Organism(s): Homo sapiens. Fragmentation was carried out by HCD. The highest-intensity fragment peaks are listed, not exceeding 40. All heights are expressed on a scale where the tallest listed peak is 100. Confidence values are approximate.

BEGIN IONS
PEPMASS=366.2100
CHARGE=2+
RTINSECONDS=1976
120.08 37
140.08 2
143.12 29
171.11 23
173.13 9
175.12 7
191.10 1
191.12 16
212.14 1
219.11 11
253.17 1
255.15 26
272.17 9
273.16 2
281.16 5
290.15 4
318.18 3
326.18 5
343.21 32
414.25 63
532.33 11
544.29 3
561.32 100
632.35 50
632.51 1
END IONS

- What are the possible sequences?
  1. VAFAAPR - 90%

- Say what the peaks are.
  120.08: F immonium
143.12: a2
171.11: b2
175.12: y1
191.12: internal AF-CO
219.11: internal AF
255.15: y2-NH3
272.17: y2
281.16: y5^2
290.15: internal AFA
318.18: b3
326.18: y3-NH3
343.21: y3
414.25: y4
544.29: y5-NH3
561.32: y5
632.35: y6

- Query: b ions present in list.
  b2 and b3.

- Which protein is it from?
  Protein SSXT (SS18, Q15532), residues 3 to 9.